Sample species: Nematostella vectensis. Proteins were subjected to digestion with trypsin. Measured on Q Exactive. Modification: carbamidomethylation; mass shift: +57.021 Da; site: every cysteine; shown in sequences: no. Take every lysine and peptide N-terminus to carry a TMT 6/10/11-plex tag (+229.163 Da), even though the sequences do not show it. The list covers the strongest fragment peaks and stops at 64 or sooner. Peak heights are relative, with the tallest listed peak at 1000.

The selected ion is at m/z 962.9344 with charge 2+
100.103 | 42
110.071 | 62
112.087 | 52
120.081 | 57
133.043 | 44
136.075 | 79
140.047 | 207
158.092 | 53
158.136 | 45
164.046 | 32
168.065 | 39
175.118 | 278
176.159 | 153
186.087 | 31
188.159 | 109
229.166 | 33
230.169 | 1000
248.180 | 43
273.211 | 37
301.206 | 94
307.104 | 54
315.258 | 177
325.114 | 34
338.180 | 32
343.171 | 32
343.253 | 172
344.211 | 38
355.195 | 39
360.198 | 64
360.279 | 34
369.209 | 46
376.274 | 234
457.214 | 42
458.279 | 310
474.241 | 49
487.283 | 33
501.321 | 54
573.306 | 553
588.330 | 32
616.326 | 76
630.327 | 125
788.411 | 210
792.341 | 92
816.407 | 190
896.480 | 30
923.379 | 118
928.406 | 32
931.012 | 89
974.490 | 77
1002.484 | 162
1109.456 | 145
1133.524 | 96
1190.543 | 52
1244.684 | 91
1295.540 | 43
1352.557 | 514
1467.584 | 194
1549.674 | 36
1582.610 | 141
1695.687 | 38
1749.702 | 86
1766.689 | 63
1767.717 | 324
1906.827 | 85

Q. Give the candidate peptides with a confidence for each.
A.
1. IDDGWWMGTCNGQR | 99%

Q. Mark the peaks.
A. 230.169 [intact tag], 573.306 [b3], 1352.557 [y11], 458.279 [b2], 175.118 [y1], 788.411 [a5], 1467.584 [y12], 816.407 [b5], 315.258 [a1], 343.253 [b1], 1002.484 [b6], 1109.456 [y9], 1582.610 [y13], 630.327 [b4], 923.379 [y8], 1133.524 [b7], 792.341 [y7], 974.490 [a6], 360.198 [y3], 158.092 [y1-NH3], 1190.543 [b8], 112.087 [imm. R-NH3], 474.241 [y4], 133.043 [imm. C(cam)], 1295.540 [y10], 457.214 [y4-NH3], 343.171 [y3-NH3], 186.087 [internal GQ]

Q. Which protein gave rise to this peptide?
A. SH3 domain-containing protein (NEMVEDRAFT_v1g79346, A7RF47), residues 509 to 522.

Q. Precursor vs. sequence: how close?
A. Against the calculated m/z of 962.9352, the error is -0.9 ppm.

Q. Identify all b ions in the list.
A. b1, b2, b3, b4, b5, b6, b7 and b8.

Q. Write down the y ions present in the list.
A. y1, y3, y4, y7, y8, y9, y10, y11, y12 and y13.